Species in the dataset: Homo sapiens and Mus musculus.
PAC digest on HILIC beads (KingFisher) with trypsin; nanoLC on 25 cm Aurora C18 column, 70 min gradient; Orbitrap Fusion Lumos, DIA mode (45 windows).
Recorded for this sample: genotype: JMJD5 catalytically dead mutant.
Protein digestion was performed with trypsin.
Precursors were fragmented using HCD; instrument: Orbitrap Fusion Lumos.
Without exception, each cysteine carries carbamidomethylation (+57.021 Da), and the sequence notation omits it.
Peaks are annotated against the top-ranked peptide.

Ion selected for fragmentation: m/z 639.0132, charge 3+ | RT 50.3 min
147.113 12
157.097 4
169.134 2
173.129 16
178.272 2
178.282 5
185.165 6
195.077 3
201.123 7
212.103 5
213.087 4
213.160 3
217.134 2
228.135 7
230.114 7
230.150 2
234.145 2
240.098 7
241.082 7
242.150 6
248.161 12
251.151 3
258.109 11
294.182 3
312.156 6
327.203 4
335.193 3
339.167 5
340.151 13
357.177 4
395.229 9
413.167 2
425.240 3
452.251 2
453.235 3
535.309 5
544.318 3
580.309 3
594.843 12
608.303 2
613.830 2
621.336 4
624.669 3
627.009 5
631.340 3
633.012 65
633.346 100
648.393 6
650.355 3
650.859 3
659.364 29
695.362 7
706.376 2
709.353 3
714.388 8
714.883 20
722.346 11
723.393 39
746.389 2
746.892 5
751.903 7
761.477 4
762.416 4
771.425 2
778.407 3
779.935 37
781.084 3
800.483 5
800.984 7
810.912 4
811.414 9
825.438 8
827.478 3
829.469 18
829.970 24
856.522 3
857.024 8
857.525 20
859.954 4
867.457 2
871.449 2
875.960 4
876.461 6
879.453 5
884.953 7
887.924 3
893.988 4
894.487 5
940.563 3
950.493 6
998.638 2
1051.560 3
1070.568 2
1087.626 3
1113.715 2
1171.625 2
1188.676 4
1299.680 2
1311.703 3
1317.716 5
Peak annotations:
y(1) 147.113
y(2) 248.161
y(3) 395.229
y(6) 827.478
y(7) 940.563
y(8) 1087.626
y(8)++ 544.318
y(9) 1188.676
y(9)++ 594.843
y(10) 1317.716
y(10)++ 659.364
y(11)++ 723.393
y(12)++ 779.935
y(13)++ 829.469
y(14)++ 893.988
b(2) 258.109
b(3) 357.177
y(2)-H2O 230.150
y(8)-H2O++ 535.309
y(10)-H2O++ 650.355
y(11)-H2O++ 714.388
y(11)-NH3++ 714.883
y(12)-NH3++ 771.425
b(2)-H2O 240.098
b(2)-NH3 241.082
b(3)-H2O 339.167
b(3)-NH3 340.151
b(4)-H2O 452.251
b(4)-NH3 453.235
b(5)-H2O 580.309
b(6)-H2O 709.353
b(10)-H2O++ 613.830
b(11)-H2O++ 695.362
b(12)-H2O++ 751.903
b(13)-H2O++ 825.438
b(14)-H2O++ 875.960
b(14)-NH3++ 876.461
a(2) 230.114
p-H2O+++ 633.012
p-NH3+++ 633.346
int(VL-CO) 185.165
int(VL) 213.160
int(LQ) 242.150
y(10)-H2O++ M+1 650.859
y(13)++ M+1 829.970
y(14)++ M+1 894.487
What it could be:
#1 QEVLQETFIRYIFTK (very high)
Formula: C90H139N21O25 | Calculated monoisotopic mass: 1914.0251 Da | Explained intensity: 69% | Backbone bonds with an ion: 12 of 14 | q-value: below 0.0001 | Neutral mass: 1914.018 Da | Order not shown by the fragments: R10-I12